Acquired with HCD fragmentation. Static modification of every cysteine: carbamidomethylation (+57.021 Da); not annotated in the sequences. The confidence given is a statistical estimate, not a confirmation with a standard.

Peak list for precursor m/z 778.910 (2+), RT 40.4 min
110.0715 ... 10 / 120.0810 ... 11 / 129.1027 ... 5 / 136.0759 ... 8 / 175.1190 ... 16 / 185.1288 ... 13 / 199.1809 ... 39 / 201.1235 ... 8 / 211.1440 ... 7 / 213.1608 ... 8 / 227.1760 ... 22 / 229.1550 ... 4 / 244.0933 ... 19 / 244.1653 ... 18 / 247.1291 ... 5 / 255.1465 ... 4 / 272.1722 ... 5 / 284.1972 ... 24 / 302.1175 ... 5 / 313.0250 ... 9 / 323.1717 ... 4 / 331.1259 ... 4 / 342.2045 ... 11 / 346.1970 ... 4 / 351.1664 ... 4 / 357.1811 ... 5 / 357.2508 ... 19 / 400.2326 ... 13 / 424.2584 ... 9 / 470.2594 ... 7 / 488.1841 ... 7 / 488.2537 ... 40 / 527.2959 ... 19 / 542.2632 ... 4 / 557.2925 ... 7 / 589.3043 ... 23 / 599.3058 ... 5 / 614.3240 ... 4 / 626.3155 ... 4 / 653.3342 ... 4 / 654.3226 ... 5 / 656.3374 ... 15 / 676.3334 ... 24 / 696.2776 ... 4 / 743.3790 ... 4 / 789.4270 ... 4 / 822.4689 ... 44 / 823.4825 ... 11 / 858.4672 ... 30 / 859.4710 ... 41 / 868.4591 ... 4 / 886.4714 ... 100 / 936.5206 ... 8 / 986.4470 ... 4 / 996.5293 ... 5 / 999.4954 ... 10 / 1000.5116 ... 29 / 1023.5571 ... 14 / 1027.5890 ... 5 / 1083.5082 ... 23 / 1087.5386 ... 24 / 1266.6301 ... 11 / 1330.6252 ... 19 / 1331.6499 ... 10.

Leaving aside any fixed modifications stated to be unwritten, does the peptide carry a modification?
Yes, it carries oxidation on M12.

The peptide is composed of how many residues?
Its length is 14 residues.

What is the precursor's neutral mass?
The m/z less the proton mass (1.00728), all multiplied by 2, is 1555.805 Da.

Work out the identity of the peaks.
244.1653 -> y2; 488.2537 -> y4; 589.3043 -> y5; 676.3334 -> y6; 789.4270 -> y7; 886.4714 -> y8; 1000.5116 -> y9; 1087.5386 -> y10; 1330.6252 -> y12; 227.1760 -> b2; 342.2045 -> b3; 470.2594 -> b4; 557.2925 -> b5; 129.1027 -> y1-H2O; 424.2584 -> y4-CH4SO; 822.4689 -> y8-CH4SO; 868.4591 -> y8-H2O; 936.5206 -> y9-CH4SO; 599.3058 -> y11-H2O 2+; 1266.6301 -> y12-CH4SO; 653.3342 -> b6-H2O; 199.1809 -> a2; 201.1235 -> internal LS; 211.1440 -> internal PL; 244.0933 -> internal DQ; 331.1259 -> internal DQS

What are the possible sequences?
- LLDQSNPLSTPM(ox)PK (0.90)